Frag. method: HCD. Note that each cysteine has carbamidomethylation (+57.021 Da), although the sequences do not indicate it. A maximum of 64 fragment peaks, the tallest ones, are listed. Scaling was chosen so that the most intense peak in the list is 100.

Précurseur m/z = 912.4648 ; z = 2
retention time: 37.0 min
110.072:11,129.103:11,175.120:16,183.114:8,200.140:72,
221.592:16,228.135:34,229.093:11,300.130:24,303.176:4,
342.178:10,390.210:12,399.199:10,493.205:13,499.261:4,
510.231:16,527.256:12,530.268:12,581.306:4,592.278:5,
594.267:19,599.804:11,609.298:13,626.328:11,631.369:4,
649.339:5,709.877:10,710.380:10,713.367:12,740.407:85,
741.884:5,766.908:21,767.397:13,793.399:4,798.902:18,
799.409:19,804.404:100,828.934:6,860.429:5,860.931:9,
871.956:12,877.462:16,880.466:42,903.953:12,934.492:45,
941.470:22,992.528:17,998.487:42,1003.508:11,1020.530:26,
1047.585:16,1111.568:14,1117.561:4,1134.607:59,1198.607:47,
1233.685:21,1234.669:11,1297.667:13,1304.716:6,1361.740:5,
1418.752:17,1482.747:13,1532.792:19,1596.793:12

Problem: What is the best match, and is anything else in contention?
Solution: NINGGAVSLGHPIGM(+15.99)SGAR 99%

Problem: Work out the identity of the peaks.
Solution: 110.072 [imm H], 175.120 [y1], 200.140 [a2], 228.135 [b2], 229.093 [int(NGG)], 300.130 [int(NGGA)], 303.176 [y3], 342.178 [b3], 390.210 [y4], 399.199 [b4], 499.261 [a6], 510.231 [b6-NH3], 527.256 [b6], 530.268 [y6-CH4SO], 594.267 [y6], 599.804 [y12++], 609.298 [b7-NH3], 626.328 [b7], 649.339 [y13++], 709.877 [y16-CH4SO++], 710.380 [y16-CH4SO++ 13C], 713.367 [b8], 740.407 [y8-CH4SO], 741.884 [y16++], 798.902 [y17++], 799.409 [y17++ 13C], 804.404 [y8], 877.462 [y9-CH4SO], 880.466 [precursor-CH4SO++], 903.953 [precursor-NH3++], 934.492 [y10-CH4SO], 941.470 [y9], 992.528 [a11], 998.487 [y10], 1003.508 [b11-NH3], 1020.530 [b11], 1111.568 [y11], 1134.607 [y12-CH4SO], 1198.607 [y12], 1297.667 [y13], 1304.716 [y14-CH4SO], 1361.740 [y15-CH4SO], 1418.752 [y16-CH4SO], 1482.747 [y16], 1532.792 [y17-CH4SO], 1596.793 [y17]